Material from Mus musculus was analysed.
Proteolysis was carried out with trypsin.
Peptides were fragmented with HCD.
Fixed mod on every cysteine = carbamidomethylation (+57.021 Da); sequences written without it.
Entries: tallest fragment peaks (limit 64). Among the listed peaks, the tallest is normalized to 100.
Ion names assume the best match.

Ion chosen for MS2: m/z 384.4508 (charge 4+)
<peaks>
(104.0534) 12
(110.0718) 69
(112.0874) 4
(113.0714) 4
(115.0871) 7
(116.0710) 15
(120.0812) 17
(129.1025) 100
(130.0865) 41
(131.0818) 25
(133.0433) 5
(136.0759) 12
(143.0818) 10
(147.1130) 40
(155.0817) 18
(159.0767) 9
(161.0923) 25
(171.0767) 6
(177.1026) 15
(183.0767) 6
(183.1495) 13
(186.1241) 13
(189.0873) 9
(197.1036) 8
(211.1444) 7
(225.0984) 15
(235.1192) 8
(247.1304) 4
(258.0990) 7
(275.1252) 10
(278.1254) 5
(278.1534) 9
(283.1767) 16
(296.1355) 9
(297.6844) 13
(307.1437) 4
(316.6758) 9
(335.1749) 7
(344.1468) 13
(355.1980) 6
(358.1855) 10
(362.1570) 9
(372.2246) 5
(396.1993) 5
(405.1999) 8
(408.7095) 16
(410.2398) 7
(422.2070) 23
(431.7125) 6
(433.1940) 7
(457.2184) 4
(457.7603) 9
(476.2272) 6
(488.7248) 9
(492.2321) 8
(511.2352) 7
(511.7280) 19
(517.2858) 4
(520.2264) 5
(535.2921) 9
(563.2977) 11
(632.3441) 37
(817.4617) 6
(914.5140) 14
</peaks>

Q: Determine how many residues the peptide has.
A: Number of residues: 15.

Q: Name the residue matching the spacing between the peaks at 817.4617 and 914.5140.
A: The gap amounts to 97.0523; the matching residue is proline (P) at residue mass 97.0528.

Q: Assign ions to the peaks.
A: 104.0534 [imm M], 110.0718 [imm H], 129.1025 [y1-H2O], 130.0865 [y1-NH3], 147.1130 [y1], 161.0923 [a2], 171.0767 [b2-H2O], 189.0873 [b2], 278.1254 [int(ASH-H2O)], 278.1534 [y2], 283.1767 [int(PGK)], 296.1355 [int(ASH)], 316.6758 [y6(2+)], 335.1749 [y3], 344.1468 [int(SHH-H2O)], 355.1980 [int(PLSG)], 362.1570 [int(SHH)], 422.2070 [y4], 433.1940 [int(ASHH)], 457.7603 [y9(2+)], 517.2858 [y5-H2O], 535.2921 [y5], 632.3441 [y6], 817.4617 [y8], 914.5140 [y9]

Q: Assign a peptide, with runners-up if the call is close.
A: {"TSASHHPGKPLSGMK": "confident, 99%"}

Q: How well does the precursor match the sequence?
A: +1.2 ppm, based on a calculated m/z of 384.4503.